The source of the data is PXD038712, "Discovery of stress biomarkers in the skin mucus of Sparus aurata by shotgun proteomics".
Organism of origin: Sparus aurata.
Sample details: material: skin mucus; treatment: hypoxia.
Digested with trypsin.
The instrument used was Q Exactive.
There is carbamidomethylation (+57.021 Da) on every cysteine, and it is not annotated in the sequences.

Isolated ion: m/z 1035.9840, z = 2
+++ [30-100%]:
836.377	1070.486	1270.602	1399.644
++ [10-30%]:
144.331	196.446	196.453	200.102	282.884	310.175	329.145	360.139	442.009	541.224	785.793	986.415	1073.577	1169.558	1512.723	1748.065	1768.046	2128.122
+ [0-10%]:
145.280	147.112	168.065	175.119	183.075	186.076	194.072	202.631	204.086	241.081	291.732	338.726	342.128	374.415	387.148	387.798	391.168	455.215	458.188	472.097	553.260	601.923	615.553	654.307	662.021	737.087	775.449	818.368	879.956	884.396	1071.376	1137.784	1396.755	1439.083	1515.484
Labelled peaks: y1 +K = 147.112, y2 +Y = 310.175, y4 +QD = 553.260, y7 +PAD = 836.377, y9 +PH = 1070.486, y10 +V = 1169.558, y11 +T = 1270.602, y12 +E = 1399.644, y13 +I = 1512.723, b2 +AQ = 200.102, b3 +E = 329.145, b4 +E = 458.188, y7-H2O = 818.368, b2-NH3 = 183.075, b5-H2O = 541.224, b6-H2O = 654.307, b8-H2O = 884.396, int. EET-H2O = 342.128, int. EET = 360.139, int. QEE = 387.148
Interpretation: AQEETIETVPHPADQDYK (secure)
Calculated monoisotopic mass: 2069.9542 Da | Bond coverage: 12 of 17 | Organism: Sparus aurata | Measured neutral mass: 2069.953 Da | Order taken from the database: A1-Q2, P10-H11, P12-D14, Q15-D16